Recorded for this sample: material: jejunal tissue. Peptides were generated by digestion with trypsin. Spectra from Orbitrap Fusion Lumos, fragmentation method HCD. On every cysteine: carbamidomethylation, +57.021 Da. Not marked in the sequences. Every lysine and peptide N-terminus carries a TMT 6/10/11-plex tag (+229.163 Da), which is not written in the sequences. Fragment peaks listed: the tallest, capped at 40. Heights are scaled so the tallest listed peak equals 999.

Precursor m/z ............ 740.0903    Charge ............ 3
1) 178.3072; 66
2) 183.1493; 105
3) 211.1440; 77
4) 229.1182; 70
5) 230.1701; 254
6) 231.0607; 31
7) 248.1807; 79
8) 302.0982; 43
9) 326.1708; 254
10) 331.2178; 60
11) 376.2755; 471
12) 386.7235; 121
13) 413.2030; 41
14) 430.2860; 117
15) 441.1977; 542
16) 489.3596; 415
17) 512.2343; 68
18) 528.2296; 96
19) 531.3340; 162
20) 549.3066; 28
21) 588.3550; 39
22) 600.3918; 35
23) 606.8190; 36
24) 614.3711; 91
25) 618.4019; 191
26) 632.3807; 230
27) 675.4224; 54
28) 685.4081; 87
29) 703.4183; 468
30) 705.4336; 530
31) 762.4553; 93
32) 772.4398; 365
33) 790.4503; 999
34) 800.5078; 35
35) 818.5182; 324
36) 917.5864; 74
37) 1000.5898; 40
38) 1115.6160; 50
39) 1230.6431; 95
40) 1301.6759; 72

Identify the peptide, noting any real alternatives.
TVTTASPLDDAVLSELK
Probability: 0.99
Alternative assignments: none found

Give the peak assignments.
790.4503 → b6
441.1977 → internal PLDD
705.4336 → y4
376.2755 → y1
703.4183 → b5
489.3596 → y2
772.4398 → b6-H2O
818.5182 → y5
326.1708 → internal PLD
230.1701 → cleaved tag
632.3807 → b4
618.4019 → y3
531.3340 → b3
430.2860 → b2
183.1493 → internal PL-CO
1230.6431 → b10
762.4553 → a6
614.3711 → b4-H2O
685.4081 → b5-H2O
211.1440 → internal PL
917.5864 → y6
1301.6759 → b11
229.1182 → internal LD
512.2343 → internal PLDDA
331.2178 → b1
675.4224 → a5
1115.6160 → b9
302.0982 → internal DDA
413.2030 → internal SPLD
1000.5898 → b8
800.5078 → y5-H2O
600.3918 → y3-H2O
231.0607 → internal DD

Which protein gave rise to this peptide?
ATP synthase peripheral stalk subunit OSCP, mitochondrial (Atp5po, Q9DB20), residues 142 to 158.

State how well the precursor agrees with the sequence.
The m/z calculates to 740.0909, so the error is -0.9 ppm.

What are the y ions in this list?
y1, y2, y3, y4, y5 and y6.

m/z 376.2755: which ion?
m/z: 376.2755 | Ion: y1 | Description: the last residue (K), charge 1+